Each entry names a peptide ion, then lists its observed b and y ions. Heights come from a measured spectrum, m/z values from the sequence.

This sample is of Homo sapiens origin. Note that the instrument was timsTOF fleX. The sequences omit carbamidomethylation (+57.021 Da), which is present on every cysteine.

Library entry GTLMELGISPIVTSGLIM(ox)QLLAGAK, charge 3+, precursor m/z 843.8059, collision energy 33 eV
480.781 : 81 [y9++], 532.244 : 100 [b5], 572.377 : 24 [y6], 645.328 : 9 [b6]
659.874 : 76 [y13++], 700.435 : 9 [y7], 702.349 : 61 [b7], 815.433 : 89 [b8]
857.992 : 58 [y17++], 902.465 : 27 [b9], 914.534 : 57 [y18++], 943.045 : 74 [y19++]
960.555 : 40 [y9], 999.587 : 51 [y20++], 1112.602 : 43 [b11], 1130.660 : 43 [y11]

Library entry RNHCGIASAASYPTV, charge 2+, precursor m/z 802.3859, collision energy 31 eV
479.250 : 91 [y4], 566.282 : 88 [y5], 568.241 : 67 [b4], 738.346 : 91 [b6]
896.416 : 64 [b8], 967.453 : 76 [b9], 1036.531 : 100 [y11], 1038.490 : 13 [b10]
1288.585 : 70 [b12]

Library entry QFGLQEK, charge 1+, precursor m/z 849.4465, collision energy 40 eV
404.214 : 82 [y3], 446.240 : 22 [b4], 574.298 : 87 [b5], 574.320 : 50 [y5]
703.341 : 85 [b6], 721.388 : 100 [y6]

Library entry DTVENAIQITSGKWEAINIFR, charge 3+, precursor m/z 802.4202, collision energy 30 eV
445.193 : 90 [b4], 630.273 : 100 [b6], 662.398 : 48 [y5], 743.357 : 49 [b7]
831.952 : 53 [y14++], 872.431 : 30 [b16++], 888.494 : 56 [y15++], 924.012 : 53 [y16++]
981.034 : 32 [y17++], 984.500 : 42 [b9], 1045.555 : 95 [y18++], 1048.557 : 68 [y8]
1095.089 : 23 [y19++]

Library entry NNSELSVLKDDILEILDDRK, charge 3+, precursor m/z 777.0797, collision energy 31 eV
229.093 : 55 [b2], 303.214 : 39 [y2], 444.743 : 100 [y7++], 533.268 : 49 [y4]
608.296 : 55 [b11++], 646.352 : 39 [y5], 736.901 : 44 [y12++], 759.436 : 32 [y6]
793.443 : 27 [y13++], 857.436 : 21 [b8], 886.494 : 35 [y15++], 888.479 : 22 [y7]
943.036 : 49 [y16++], 1001.563 : 26 [y8], 1007.557 : 23 [y17++], 1051.073 : 16 [y18++]
1100.558 : 28 [b10]

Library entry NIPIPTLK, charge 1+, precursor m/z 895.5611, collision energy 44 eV
325.187 : 45 [b3], 458.297 : 90 [y4], 636.372 : 22 [b6], 668.434 : 100 [y6]
749.456 : 32 [b7], 781.518 : 5 [y7]

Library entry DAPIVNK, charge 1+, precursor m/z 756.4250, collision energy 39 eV
261.156 : 100 [y2], 284.124 : 66 [b3], 360.224 : 75 [y3], 397.208 : 40 [b4]
496.277 : 32 [b5], 570.361 : 36 [y5], 610.320 : 49 [b6], 641.398 : 72 [y6]